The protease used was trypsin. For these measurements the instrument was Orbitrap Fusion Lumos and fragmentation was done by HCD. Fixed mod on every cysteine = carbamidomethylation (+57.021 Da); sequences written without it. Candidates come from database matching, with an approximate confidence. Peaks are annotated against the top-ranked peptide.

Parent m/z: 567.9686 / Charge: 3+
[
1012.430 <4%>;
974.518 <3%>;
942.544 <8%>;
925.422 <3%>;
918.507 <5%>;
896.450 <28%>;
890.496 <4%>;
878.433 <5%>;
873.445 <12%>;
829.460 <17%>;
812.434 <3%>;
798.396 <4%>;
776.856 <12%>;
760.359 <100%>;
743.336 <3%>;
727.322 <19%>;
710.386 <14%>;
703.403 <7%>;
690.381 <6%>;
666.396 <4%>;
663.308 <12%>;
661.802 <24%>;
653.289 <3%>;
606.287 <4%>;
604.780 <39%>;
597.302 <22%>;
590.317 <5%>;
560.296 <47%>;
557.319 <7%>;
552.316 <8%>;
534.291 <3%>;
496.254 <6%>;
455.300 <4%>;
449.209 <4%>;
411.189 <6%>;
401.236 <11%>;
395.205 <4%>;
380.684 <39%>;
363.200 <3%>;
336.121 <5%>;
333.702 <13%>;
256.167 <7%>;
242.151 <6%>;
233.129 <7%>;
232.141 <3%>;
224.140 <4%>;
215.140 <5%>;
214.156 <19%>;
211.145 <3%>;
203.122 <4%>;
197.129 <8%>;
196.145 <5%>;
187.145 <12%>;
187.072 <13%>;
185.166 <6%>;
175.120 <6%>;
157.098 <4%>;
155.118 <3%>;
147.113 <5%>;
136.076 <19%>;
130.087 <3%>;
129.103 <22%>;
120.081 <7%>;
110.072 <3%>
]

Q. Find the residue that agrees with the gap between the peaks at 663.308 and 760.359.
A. A residue mass of 97.053, that of proline (P), matches the observed gap of 97.051.

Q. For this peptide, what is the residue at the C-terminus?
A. Arginine, written R.

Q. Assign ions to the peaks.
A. y1 175.120, y3 363.200, y5 606.287, y6 663.308, y7 760.359, y7^2+ 380.684, y8 873.445, b4 455.300, b6 666.396, b6^2+ 333.702, b7 829.460, b8 942.544, y7-NH3 743.336, b5-NH3 552.316, b7-NH3 812.434, immonium Y 136.076

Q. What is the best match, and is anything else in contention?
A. NKVINPYLPGNESTR, probability 98%

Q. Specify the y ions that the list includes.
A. y1, y3, y5, y6, y7 and y8.